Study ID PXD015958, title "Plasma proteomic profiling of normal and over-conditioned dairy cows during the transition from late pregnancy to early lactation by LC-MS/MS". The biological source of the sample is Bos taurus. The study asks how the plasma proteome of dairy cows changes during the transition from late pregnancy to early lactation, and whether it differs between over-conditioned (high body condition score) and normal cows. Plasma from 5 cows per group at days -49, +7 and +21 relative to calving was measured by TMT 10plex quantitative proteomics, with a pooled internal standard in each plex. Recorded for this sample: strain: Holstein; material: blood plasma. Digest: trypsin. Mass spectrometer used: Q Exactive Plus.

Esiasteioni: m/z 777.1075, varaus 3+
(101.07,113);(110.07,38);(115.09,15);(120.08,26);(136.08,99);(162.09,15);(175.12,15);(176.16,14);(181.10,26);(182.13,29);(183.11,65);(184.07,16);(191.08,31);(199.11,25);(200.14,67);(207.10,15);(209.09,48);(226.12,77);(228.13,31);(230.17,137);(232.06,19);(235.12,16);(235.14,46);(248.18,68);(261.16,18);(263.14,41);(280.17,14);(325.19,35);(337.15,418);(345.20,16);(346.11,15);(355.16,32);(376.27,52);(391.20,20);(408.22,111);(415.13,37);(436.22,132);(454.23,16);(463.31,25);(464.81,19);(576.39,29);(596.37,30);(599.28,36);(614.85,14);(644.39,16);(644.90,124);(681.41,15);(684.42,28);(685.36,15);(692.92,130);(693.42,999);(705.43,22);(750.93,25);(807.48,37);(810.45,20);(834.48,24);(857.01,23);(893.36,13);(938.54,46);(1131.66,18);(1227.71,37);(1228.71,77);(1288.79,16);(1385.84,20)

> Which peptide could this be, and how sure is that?
EPQVYVLDPPK[TMT6plex]EELSK[TMT6plex] [very strong, 99%]

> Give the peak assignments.
y8^2+ = 693.42; b3-H2O = 337.15; tag ion = 230.17; b4-H2O = 436.22; y7^2+ = 644.90; Imm-Q = 101.07; Imm-Y = 136.08; internal PQ = 226.12; internal QV-CO = 200.14; y1 = 376.27; b2-H2O = 209.09; internal VY-CO = 235.14; y12^2+ = 938.54; internal VY = 263.14; y10^2+ = 807.48; b5-H2O = 599.28; internal PQV = 325.19; b3 = 355.16; internal QV = 228.13; y6^2+ = 596.37; y3 = 576.39; y8-H2O^2+ = 684.42; y9^2+ = 750.93; y2 = 463.31; a2 = 199.11; y5 = 834.48; y11^2+ = 857.01; y4 = 705.43; internal QVY = 391.20; y8 = 1385.84; y7 = 1288.79; b4 = 454.23; internal PPK[TMT6plex]E = 681.41

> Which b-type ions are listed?
b3 and b4.

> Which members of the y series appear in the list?
y1, y2, y3, y4, y5, y6, y7, y8, y9, y10, y11 and y12.